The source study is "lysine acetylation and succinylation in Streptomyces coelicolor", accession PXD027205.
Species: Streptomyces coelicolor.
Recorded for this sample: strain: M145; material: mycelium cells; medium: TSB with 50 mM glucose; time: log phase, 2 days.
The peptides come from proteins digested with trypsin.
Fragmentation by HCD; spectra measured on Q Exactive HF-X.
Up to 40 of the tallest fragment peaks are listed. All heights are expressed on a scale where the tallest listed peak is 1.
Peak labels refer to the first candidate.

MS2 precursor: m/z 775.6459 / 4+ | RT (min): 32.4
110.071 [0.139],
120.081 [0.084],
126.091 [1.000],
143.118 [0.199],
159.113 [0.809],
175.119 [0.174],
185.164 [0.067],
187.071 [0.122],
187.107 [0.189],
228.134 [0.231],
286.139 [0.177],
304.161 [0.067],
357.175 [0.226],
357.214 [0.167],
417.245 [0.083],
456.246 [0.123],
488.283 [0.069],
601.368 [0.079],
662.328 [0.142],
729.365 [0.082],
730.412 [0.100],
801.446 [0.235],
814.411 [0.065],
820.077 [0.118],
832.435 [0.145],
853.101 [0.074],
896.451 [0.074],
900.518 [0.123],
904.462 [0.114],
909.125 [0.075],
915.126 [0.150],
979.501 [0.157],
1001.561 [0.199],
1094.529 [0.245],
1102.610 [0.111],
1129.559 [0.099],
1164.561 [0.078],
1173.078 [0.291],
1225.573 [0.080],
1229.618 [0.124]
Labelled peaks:
y1	175.12
y2	304.16
y3	417.25
y4	488.28
y5	601.37
y6	730.41
y7	801.45
y8	900.52
y9	1001.56
y10	1102.61
y16^2	904.46
y20^2	1129.56
y21^2	1173.08
y22^2	1229.62
y22^3	820.08
y23^3	853.10
y25^3	915.13
b2	187.11
b3	357.21
y21-NH3^2	1164.56
b9-H2O^2	456.25
a2	159.11
internal GE	187.07
internal K(+42.01)G	228.13
internal GEV	286.14
internal K(+42.01)GE	357.18
immonium H	110.07
immonium F	120.08
immonium K(ac)-NH3	126.09
immonium K(ac)	143.12
Sequence: SVK(+42.01)GEVISSTFDRPAEDHTTVAELAIER
ID confidence: 99%
Monoisotopic mass: 3098.5520 Da | Error: +0.8 ppm | Backbone bonds with an ion: 17 of 27 | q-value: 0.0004 | Protein match: Transcription termination factor Rho (rho, Q8CJR6) | Position in protein: 489-516 | Protein's organism: Streptomyces coelicolor | Observed mass: 3098.554 Da